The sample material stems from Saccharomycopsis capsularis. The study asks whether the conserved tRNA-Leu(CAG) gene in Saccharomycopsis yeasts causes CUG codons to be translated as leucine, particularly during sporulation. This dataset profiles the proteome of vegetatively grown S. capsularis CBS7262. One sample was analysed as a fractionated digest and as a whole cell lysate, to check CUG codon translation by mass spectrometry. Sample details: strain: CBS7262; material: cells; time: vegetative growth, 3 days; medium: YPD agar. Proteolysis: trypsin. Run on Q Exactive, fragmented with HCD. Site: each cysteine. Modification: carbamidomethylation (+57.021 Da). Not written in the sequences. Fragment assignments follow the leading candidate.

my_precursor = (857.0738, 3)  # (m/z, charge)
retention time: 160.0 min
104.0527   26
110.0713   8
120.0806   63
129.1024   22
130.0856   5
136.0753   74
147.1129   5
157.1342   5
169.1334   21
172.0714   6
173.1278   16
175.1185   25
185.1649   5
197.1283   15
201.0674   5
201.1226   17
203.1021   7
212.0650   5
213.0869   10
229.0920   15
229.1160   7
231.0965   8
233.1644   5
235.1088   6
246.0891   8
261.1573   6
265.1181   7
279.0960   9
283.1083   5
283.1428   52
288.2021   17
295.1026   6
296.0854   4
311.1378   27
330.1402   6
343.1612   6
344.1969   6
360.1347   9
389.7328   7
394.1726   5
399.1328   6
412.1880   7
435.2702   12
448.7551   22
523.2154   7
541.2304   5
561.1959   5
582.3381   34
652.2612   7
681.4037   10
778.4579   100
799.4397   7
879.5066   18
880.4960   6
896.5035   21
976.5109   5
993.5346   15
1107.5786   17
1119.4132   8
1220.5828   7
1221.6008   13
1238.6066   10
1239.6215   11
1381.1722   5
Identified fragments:
175.1185 → y1
288.2021 → y2
435.2702 → y3
582.3381 → y4
681.4037 → y5
778.4579 → y6
389.7328 → y6(2+)
879.5066 → y7
311.1378 → b2
412.1880 → b3
541.2304 → b4
1119.4132 → b9
1221.6008 → y10-17
394.1726 → b3-18
523.2154 → b4-18
652.2612 → b5-18
283.1428 → a2
169.1334 → internal PV-28
172.0714 → internal GN
197.1283 → internal PV
201.1226 → internal DL-28
203.1021 → internal TE-28
213.0869 → internal TE-18
229.0920 → internal NN
229.1160 → internal DL
231.0965 → internal TE
233.1644 → internal FI-28
246.0891 → internal MN
261.1573 → internal FI
265.1181 → internal YT
279.0960 → internal YD
330.1402 → internal NNT
344.1969 → internal LVM
360.1347 → internal MNN
104.0527 → imm M
120.0806 → imm F
136.0753 → imm Y
Match: FYTEEGNYDLVMNNTPVFFIR (99%)
Mods: none; Elemental formula: C119H169N27O35S; Monoisotopic mass: 2568.1995 Da; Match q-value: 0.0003; Precursor neutral mass: 2568.200 Da; Order not fixed by the main ion series: F1-Y2, E5-D9, L10-N14